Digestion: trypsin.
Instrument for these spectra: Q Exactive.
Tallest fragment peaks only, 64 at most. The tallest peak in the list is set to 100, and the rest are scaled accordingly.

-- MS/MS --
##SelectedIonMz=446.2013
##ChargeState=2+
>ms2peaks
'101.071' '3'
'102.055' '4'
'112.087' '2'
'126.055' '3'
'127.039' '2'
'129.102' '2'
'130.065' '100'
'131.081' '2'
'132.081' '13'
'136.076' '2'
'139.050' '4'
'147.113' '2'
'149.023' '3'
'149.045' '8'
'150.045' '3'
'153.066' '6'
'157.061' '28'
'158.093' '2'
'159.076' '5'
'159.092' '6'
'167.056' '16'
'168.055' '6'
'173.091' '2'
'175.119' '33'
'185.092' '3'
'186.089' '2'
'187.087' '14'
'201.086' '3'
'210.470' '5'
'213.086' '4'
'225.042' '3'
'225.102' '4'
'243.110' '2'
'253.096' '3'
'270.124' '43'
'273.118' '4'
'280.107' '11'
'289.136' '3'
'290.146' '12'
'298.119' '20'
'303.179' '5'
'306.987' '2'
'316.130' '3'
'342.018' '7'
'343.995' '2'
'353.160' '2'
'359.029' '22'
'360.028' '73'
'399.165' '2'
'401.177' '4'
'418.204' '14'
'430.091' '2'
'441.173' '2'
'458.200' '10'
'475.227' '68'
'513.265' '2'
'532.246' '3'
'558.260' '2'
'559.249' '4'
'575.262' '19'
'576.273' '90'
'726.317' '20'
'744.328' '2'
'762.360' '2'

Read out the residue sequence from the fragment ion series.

Precursor m/z 446.2013, charge 2+, neutral mass 890.388 Da.

We read the y series from the C-terminus, starting from water plus a proton (19.018):
y1 175.119: +156.101 = R
y2 290.146: +115.027 = D
y3 418.204: +128.058 = Q
y4 475.227: +57.023 = G
y5 576.273: +101.046 = T
y6 762.360: +186.087 = W
Remaining mass between the last y ion and MH+: 129.04 = E

Assigned peptide EWTGQDR, theoretical mass 890.388 Da.

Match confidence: 99%
Assignments:
101.071,Imm-Q
102.055,a1
112.087,Imm-R-NH3
158.093,y1-NH3
159.092,Imm-W
175.119,y1
273.118,y2-NH3
290.146,y2
298.119,b2-H2O
316.130,b2
399.165,b3-H2O
401.177,y3-NH3
418.204,y3
458.200,y4-NH3
475.227,y4
558.260,y5-H2O
559.249,y5-NH3
576.273,y5
762.360,y6